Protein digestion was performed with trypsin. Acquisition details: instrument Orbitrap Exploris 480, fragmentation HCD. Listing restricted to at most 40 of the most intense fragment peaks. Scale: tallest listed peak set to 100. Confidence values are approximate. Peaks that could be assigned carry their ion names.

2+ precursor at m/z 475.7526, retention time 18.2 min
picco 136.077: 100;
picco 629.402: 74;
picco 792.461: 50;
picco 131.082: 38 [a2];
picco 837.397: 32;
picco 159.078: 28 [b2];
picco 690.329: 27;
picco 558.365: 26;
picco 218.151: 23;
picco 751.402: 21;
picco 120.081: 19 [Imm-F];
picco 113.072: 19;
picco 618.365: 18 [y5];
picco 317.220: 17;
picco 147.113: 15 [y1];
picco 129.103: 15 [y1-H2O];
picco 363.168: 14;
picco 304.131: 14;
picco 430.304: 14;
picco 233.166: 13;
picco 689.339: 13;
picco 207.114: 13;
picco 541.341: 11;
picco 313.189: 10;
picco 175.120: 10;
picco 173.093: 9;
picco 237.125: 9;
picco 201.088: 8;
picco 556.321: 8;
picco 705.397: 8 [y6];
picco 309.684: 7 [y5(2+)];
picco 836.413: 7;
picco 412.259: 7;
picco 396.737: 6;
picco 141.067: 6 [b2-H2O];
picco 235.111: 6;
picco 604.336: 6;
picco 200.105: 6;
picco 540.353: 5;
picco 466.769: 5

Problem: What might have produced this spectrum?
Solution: ASSSPLNFK
Chance of being right: 99%

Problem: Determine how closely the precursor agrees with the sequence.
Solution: The theoretical m/z is 475.7507, which gives an error of +3.9 ppm.

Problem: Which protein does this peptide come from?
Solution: Chromosome partitioning protein ParB (C3Y92_02315, A0A4P6HGQ4, Solidesulfovibrio carbinolicus), residues 43 to 51.